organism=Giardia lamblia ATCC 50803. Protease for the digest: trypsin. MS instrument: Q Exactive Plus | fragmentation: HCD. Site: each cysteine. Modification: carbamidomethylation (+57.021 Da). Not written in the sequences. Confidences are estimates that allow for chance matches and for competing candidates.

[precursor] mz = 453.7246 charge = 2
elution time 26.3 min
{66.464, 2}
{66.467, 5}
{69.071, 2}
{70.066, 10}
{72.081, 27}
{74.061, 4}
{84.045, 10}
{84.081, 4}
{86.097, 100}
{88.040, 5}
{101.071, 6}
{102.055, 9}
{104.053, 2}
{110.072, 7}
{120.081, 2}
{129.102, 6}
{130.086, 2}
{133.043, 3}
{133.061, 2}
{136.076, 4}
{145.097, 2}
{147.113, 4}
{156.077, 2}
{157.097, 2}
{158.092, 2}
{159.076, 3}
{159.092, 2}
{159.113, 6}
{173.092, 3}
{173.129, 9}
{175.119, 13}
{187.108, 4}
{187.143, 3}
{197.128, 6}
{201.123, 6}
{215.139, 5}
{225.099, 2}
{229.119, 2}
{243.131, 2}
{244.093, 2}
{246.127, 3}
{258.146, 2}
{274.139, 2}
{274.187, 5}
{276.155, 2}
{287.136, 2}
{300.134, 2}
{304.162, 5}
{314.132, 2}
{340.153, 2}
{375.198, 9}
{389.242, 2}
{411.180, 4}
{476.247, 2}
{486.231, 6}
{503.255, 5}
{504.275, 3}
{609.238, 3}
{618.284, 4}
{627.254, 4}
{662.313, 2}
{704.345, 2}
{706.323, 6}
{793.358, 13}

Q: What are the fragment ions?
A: 147.113 y1 +K, 276.155 y2 +E, 389.242 y3 +L, 706.323 y6 +SDD, 793.358 y7 +S, 201.123 b2 +IS, 129.102 y1-H2O, 130.086 y1-NH3, 258.146 y2-H2O, 173.129 a2, 84.045 immonium E-H2O, 84.081 immonium K-NH3, 86.097 immonium L/I, 88.040 immonium D, 102.055 immonium E

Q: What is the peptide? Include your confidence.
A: ISSDDLEK
Est. probability: 0.98

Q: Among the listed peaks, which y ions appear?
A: y1, y2, y3, y6 and y7.